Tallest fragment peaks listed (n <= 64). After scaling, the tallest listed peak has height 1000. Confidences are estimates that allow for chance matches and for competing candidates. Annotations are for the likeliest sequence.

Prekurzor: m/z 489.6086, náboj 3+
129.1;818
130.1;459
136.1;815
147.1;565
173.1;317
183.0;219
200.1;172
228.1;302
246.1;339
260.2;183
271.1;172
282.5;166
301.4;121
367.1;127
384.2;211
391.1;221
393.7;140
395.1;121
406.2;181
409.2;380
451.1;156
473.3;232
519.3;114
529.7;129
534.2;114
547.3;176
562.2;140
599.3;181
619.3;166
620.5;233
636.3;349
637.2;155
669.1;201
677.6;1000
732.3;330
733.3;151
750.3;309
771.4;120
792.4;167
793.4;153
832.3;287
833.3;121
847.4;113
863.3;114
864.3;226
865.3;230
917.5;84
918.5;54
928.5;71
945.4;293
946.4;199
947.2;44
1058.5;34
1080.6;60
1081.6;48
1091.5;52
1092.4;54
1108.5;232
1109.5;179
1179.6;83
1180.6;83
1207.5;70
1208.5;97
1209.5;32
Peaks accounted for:
m/z 129.1: y1-H2O+
m/z 136.1: Y immonium
m/z 147.1: y1+
m/z 200.1: a2+
m/z 228.1: b2+
m/z 246.1: y2+
m/z 367.1: b3-NH3+ or b6++
m/z 384.2: b3+
m/z 391.1: y3-H2O+
m/z 409.2: y3+
m/z 473.3: b8++
m/z 519.3: a4+
m/z 529.7: b9++
m/z 547.3: b4+
m/z 619.3: y5-NH3+
m/z 620.5: y10++
m/z 636.3: y5+
m/z 637.2: y5+ iso1
m/z 677.6: y11++
m/z 732.3: b6+
m/z 733.3: b6+ iso1
m/z 792.4: y7+
m/z 928.5: b8-NH3+
m/z 945.4: b8+
m/z 946.4: b8+ iso1
m/z 1058.5: b9+
Possible identities:
1) INRYQGVNLYVK (prob. 99%)
Mods: none | Elemental formula: C67H107N19O18 | Monoisotopic mass: 1465.8041 Da | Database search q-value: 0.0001 | Observed mass: 1465.804 Da | Residues the ladder does not order: none

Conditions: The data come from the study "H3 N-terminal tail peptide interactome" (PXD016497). The specimen is from Xenopus laevis. Digestion of the proteins employed trypsin. Recorded with HCD fragmentation (instrument: Orbitrap Fusion). Fragment m/z values are accurate only to about 0.5.